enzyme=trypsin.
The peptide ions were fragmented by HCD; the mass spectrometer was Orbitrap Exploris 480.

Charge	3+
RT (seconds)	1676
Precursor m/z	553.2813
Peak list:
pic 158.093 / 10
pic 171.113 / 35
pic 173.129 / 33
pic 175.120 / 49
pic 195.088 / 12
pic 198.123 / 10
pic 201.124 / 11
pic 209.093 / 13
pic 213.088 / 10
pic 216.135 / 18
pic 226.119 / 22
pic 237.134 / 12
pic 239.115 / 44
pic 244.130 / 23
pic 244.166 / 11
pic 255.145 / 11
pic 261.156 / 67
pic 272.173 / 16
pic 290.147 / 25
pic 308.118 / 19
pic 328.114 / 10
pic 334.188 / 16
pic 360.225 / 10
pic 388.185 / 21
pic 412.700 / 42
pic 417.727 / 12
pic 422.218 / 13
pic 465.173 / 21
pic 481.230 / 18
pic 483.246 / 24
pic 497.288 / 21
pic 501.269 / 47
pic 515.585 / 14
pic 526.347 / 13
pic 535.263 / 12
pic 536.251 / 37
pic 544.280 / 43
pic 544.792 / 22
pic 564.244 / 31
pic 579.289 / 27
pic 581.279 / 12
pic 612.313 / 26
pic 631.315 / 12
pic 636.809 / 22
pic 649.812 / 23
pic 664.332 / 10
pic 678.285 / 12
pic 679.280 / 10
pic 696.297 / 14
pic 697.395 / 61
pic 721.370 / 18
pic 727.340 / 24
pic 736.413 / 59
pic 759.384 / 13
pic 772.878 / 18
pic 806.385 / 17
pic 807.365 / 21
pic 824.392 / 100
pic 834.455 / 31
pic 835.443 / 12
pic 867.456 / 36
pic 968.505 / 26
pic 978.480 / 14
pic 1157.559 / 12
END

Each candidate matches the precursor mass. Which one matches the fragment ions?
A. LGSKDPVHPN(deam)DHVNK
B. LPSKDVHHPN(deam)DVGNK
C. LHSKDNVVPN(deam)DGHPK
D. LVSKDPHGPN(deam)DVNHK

Choice A (LGSKDPVHPN(deam)DHVNK). Matches among the b and y ions: 19 for A, 2 for B, 2 for C and 9 for D.

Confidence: 98%
Fragment matches:
ion	m/z
b(2)	171.113
int(SK-H2O)	198.123
int(DP)	213.088
int(SK)	216.135
int(VH)	237.134
y(2)-NH3	244.130
y(2)	261.156
int(PN(deam)D)	328.114
int(PVH)	334.188
y(3)	360.225
int(GSKD)	388.185
y(7)++	412.700
b(8)++	417.727
int(HPN(deam)D)	465.173
y(8)++	481.230
y(4)	497.288
b(5)	501.269
y(14)+++	515.585
int(PN(deam)DHV)	564.244
y(10)++	579.289
b(11)++	581.279
y(5)	612.313
y(11)++	636.809
b(12)++	649.812
int(PN(deam)DHVN)	678.285
b(7)	697.395
y(6)	727.340
y(14)++	772.878
y(7)-H2O	806.385
y(7)-NH3	807.365
y(7)	824.392
b(8)	834.455
y(10)	1157.559